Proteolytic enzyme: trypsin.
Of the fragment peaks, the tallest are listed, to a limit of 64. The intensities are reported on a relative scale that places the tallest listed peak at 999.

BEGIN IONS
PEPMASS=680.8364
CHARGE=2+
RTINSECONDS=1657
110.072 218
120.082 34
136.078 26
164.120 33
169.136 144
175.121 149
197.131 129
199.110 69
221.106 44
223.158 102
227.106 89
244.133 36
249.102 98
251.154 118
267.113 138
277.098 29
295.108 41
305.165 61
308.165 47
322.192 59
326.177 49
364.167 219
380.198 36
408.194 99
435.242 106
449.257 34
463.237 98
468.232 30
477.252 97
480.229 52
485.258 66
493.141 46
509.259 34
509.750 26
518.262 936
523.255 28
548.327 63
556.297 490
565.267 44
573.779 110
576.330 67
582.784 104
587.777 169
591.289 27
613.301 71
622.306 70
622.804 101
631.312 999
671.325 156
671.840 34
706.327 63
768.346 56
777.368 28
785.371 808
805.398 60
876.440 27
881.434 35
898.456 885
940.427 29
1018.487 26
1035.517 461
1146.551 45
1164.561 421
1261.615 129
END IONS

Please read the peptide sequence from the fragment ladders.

Precursor: m/z 680.8364; charge: 2+; neutral mass: 1359.658 Da.

Reading from the C-terminal end, the y series starts at water plus a proton (19.018):
y1 175.121: +156.103 = R
y2 322.192: +147.071 = F
y3 485.258: +163.066 = Y
y4 556.297: +71.039 = A
y5 671.325: +115.028 = D
y6 785.371: +114.046 = N
y7 898.456: +113.085 = L/I
y8 1035.517: +137.061 = H
y9 1164.561: +129.044 = E
y10 1261.615: +97.054 = P
Taking the last y ion from MH+ leaves 99.05 = V

b series read N-terminus first; origin at a proton (1.007):
b2 197.131: +196.124 = perhaps P + V (order unknown)
b3 326.177: +129.046 = E
b4 463.237: +137.060 = H
b ion 805.398: +342.161 = perhaps R + W (order unknown)
b ion 876.440: +71.042 = A
From the last b ion up to MH+ less water: 466.21 = a gap, left open

Peptide match VPEHLNDAYFR; calc. mass 1359.657 Da. The masses do not tell L from I, so that choice is not read from the ladders.

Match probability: 99%
Labelled peaks: 175.121 [y1], 322.192 [y2], 485.258 [y3], 556.297 [y4], 671.325 [y5], 785.371 [y6], 898.456 [y7], 1035.517 [y8], 518.262 [y8(2+)], 1164.561 [y9], 582.784 [y9(2+)], 1261.615 [y10], 631.312 [y10(2+)], 197.131 [b2], 326.177 [b3], 463.237 [b4], 805.398 [b7], 876.440 [b8], 305.165 [y2-NH3], 468.232 [y3-NH3], 768.346 [y6-NH3], 881.434 [y7-NH3], 1018.487 [y8-NH3], 509.259 [y8-H2O(2+)], 509.750 [y8-NH3(2+)], 1146.551 [y9-H2O], 573.779 [y9-H2O(2+)], 622.306 [y10-H2O(2+)], 622.804 [y10-NH3(2+)], 308.165 [b3-H2O], 169.136 [a2], 435.242 [a4], 671.840 [precursor-H2O(2+)], 199.110 [int(PE-CO)], 223.158 [int(HL-CO)], 227.106 [int(PE)], 249.102 [int(EH-H2O)], 251.154 [int(HL)], 267.113 [int(EH)], 364.167 [int(PEH)], 380.198 [int(EHL)], 477.252 [int(PEHL)], 480.229 [int(HLND)], 706.327 [int(PEHLND)], 110.072 [Imm-H], 120.082 [Imm-F], 136.078 [Imm-Y]